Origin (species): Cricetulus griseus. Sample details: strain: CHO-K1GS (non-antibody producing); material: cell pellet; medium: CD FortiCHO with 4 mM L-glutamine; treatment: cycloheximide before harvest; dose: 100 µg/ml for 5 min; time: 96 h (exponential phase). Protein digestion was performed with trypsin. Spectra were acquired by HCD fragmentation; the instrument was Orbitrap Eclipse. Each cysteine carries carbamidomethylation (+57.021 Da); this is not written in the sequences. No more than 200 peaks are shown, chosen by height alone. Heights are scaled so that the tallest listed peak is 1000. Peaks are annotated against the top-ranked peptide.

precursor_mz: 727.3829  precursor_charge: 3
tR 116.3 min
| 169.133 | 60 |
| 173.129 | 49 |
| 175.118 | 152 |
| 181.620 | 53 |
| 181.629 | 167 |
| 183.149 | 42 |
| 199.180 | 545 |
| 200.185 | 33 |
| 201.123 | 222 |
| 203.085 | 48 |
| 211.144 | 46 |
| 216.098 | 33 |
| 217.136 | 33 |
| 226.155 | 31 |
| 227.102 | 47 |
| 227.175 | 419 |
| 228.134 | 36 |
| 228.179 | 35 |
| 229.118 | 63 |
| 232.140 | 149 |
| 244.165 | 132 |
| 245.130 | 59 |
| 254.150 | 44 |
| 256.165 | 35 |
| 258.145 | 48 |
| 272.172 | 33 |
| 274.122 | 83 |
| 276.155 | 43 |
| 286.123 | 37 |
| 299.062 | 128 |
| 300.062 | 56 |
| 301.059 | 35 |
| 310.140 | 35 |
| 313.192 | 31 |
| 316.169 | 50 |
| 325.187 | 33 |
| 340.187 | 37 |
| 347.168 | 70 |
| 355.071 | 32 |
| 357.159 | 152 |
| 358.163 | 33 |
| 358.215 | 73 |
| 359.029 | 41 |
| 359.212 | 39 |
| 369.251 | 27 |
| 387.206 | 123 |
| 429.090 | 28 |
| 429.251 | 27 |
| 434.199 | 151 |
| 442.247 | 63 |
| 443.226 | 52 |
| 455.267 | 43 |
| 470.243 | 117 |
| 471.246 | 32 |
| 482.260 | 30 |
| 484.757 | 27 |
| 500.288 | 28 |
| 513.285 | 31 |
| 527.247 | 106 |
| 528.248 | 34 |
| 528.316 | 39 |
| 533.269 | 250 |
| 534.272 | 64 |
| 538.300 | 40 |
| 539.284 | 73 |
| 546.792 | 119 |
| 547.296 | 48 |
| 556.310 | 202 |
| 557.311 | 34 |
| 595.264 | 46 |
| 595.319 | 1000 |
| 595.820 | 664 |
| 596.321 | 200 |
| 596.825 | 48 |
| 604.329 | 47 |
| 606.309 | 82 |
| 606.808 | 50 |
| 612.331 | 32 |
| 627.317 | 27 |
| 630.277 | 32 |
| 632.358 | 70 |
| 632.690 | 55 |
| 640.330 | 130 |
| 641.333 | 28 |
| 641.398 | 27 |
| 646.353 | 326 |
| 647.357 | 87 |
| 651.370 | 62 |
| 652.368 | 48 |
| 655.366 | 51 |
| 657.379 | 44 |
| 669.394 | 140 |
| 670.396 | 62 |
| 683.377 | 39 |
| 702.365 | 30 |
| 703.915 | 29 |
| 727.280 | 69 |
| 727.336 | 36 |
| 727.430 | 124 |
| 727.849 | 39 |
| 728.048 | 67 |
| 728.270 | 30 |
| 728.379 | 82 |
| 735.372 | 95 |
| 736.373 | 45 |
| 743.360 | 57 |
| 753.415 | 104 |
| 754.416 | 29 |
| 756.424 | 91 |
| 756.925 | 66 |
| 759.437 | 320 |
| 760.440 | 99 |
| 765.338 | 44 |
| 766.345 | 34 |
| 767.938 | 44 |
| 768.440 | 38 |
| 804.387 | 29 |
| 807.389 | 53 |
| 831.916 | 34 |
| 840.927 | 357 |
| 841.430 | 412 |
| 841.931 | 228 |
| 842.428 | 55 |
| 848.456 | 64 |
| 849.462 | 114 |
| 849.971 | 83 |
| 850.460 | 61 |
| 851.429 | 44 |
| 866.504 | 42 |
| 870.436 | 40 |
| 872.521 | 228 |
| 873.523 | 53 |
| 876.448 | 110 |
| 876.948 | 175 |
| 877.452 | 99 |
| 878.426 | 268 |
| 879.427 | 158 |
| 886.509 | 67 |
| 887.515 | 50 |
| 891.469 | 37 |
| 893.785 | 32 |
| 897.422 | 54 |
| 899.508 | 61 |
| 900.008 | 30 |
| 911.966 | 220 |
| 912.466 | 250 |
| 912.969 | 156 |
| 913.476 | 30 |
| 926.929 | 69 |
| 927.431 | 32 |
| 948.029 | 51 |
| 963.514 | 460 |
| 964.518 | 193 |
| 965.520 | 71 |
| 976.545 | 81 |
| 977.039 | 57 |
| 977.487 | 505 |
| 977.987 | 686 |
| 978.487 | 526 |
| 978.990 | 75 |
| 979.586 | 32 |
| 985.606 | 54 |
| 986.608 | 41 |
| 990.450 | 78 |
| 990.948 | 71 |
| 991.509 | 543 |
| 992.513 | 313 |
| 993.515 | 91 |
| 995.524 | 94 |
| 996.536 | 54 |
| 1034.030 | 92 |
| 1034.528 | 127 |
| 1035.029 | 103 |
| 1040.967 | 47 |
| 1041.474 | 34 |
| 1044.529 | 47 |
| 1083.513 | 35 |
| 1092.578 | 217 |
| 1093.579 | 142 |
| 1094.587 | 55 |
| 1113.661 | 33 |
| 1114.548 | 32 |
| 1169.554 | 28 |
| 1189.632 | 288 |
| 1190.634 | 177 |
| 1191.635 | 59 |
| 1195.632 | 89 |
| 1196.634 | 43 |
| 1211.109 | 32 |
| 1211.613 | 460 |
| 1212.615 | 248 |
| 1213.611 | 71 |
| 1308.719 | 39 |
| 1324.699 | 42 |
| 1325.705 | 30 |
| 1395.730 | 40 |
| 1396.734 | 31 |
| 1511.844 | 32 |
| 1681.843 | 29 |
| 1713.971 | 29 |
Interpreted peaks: none made
Top candidate: unidentified
Observed mass: 2179.127 Da